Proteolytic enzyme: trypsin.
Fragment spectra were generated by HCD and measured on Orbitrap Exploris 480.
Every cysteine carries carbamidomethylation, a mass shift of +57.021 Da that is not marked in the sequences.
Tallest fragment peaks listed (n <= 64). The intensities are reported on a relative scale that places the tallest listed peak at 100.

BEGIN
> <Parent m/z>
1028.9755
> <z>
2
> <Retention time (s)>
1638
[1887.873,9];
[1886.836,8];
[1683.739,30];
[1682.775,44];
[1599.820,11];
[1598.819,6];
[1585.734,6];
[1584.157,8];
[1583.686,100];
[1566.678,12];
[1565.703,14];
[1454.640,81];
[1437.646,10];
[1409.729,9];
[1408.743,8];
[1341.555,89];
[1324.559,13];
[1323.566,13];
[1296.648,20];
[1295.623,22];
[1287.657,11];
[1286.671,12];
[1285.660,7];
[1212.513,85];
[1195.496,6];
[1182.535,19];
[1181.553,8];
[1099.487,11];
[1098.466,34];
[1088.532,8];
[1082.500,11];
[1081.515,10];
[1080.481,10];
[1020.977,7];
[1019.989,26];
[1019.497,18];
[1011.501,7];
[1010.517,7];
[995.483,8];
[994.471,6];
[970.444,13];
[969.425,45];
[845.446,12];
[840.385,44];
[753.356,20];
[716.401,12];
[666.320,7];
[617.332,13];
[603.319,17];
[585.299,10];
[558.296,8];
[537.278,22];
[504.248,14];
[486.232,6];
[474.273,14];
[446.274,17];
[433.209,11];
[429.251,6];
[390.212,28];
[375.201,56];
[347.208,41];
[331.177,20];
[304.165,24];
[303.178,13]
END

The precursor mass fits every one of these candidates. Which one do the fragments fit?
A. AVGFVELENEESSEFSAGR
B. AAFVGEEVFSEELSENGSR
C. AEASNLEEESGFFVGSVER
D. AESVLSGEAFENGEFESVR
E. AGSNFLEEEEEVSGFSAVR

Selected: A, AVGFVELENEESSEFSAGR.

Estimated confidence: 0.99
Labelled peaks: {"303.178": "y3", "304.165": "int. VGF", "347.208": "a4", "375.201": "b4", "390.212": "y4", "433.209": "int. GFVE", "446.274": "a5", "474.273": "b5", "537.278": "y5", "585.299": "b6-H2O", "603.319": "b6", "666.320": "y6", "716.401": "b7", "753.356": "y7", "840.385": "y8", "845.446": "b8", "969.425": "y9", "1019.989": "precursor-H2O++", "1080.481": "y10-H2O", "1088.532": "b10", "1098.466": "y10", "1195.496": "y11-NH3", "1212.513": "y11", "1323.566": "y12-H2O", "1324.559": "y12-H2O isotope", "1341.555": "y12", "1454.640": "y13", "1566.678": "y14-NH3", "1583.686": "y14", "1682.775": "y15", "1886.836": "y17"}